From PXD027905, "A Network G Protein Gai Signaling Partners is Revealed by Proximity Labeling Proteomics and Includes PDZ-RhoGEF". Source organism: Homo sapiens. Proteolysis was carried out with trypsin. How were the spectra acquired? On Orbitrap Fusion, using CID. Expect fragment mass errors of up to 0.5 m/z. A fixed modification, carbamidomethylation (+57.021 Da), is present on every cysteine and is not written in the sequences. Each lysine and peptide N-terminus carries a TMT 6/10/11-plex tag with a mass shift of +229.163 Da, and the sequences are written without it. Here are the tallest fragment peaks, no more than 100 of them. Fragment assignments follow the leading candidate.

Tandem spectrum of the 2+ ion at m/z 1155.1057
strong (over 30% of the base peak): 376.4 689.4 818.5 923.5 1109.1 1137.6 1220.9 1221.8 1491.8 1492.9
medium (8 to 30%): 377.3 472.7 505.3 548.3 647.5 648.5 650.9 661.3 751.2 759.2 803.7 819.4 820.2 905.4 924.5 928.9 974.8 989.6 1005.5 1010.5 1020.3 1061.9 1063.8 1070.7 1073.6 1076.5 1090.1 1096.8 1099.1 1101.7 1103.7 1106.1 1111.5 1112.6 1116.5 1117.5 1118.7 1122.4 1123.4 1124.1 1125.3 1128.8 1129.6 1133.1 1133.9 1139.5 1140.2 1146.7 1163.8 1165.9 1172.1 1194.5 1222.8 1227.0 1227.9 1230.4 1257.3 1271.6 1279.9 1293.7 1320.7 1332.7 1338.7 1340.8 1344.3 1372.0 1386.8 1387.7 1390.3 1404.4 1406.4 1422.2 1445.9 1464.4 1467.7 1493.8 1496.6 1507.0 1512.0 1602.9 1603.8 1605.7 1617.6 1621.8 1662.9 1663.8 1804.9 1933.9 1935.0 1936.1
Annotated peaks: y1 (376.4); b2 (505.3); y3 or a3 (548.3); y4 (647.5); y4 isotope (648.5); b4 (689.4); b5 (818.5); b5 isotope (819.4); y6 (923.5); y6 isotope (924.5); b9 (1271.6); b10 (1386.8); b10 isotope (1387.7); y11 (1491.8); y11 isotope (1492.9); b12 (1662.9); b12 isotope (1663.8); y14 (1804.9); b15 (1933.9)
Peptide candidates:
1. FQALEPNELDFEVGDK [99%]
Modified residues: only the fixed ones
Theoretical neutral mass: 2308.1993 Da
Backbone bonds with an ion: 7 of 15
Protein: Dynamin-binding protein (DNMBP, Q6XZF7)
Position in protein: 254-269